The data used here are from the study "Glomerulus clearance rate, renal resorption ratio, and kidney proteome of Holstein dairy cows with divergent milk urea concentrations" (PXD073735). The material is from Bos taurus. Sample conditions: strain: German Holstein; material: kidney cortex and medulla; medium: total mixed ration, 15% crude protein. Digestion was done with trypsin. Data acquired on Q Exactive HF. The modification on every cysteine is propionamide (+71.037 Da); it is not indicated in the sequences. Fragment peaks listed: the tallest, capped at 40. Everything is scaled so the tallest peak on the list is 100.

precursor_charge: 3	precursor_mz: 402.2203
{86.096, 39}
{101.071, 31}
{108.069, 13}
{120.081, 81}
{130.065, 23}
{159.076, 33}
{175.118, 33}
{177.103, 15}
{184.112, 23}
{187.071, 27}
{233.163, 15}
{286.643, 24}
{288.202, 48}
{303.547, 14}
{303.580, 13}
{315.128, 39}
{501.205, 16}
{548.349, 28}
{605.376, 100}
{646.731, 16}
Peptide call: DAQWVGFIIR
ID confidence: secure
Mods: none | Molecular formula: C57H85N15O14 | Mass error: -0.8 ppm | Matched intensity: 75% | Source protein: Acid ceramidase (ASAH1, Q17QB3) | Residues: 245-254 | Observed mass: 1203.639 Da
Peaks accounted for: [(86.096, "L/I immonium"), (101.071, "Q immonium"), (120.081, "F immonium"), (159.076, "a2"), (175.118, "y1"), (187.071, "b2"), (288.202, "y2"), (315.128, "b3"), (501.205, "b4"), (548.349, "y4"), (605.376, "y5")]